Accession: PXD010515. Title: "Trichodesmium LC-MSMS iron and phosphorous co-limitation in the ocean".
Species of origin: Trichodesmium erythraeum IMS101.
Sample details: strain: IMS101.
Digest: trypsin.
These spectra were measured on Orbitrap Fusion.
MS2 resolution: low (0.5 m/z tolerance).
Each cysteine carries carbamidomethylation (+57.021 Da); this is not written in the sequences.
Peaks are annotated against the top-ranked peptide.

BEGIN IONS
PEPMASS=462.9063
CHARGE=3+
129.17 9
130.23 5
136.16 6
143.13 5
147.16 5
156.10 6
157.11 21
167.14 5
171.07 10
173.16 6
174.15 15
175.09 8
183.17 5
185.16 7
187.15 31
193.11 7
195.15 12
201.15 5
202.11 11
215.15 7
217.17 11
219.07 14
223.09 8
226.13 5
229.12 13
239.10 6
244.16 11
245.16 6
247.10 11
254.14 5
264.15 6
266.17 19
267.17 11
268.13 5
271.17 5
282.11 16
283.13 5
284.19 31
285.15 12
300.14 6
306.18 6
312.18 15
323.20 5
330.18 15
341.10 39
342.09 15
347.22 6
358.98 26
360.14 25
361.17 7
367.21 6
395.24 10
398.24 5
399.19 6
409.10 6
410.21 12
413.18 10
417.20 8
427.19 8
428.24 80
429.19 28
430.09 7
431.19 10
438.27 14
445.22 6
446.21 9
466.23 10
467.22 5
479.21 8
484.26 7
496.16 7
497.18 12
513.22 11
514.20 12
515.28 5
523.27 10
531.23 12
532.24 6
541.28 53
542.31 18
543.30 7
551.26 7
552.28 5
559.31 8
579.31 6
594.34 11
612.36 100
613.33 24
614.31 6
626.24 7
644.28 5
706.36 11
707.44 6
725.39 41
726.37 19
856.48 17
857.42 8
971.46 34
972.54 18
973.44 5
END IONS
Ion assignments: 147.16 y(1), 171.07 y(3)^2+, 174.15 a(2), 202.11 b(2), 266.17 y(2)-H2O or b(5)^2+, 284.19 y(2), 341.10 y(3), 399.19 b(4)-NH3, 410.21 y(4)-H2O, 428.24 y(4), 429.19 y(4) isotope, 513.22 b(5)-H2O, 514.20 b(5)-NH3, 515.28 b(5)-NH3 isotope, 523.27 y(5)-H2O, 531.23 b(5), 532.24 b(5) isotope, 541.28 y(5), 542.31 y(5) isotope, 594.34 y(6)-H2O, 612.36 y(6), 613.33 y(6) isotope, 644.28 b(6)-H2O, 725.39 y(7), 726.37 y(7) isotope, 856.48 y(8), 857.42 y(8) isotope, 971.46 y(9), 972.54 y(9) isotope
Peptide: NSTIDMLALSGHK (0.99)
Elemental formula: C58H99N17O20S
Calculated monoisotopic mass: 1385.6973 Da
Error: -0.2 ppm
Explained intensity: 51%
Bonds covered: 10 of 12
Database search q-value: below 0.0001
Residues the ladder does not order: N1-S2, T3-I4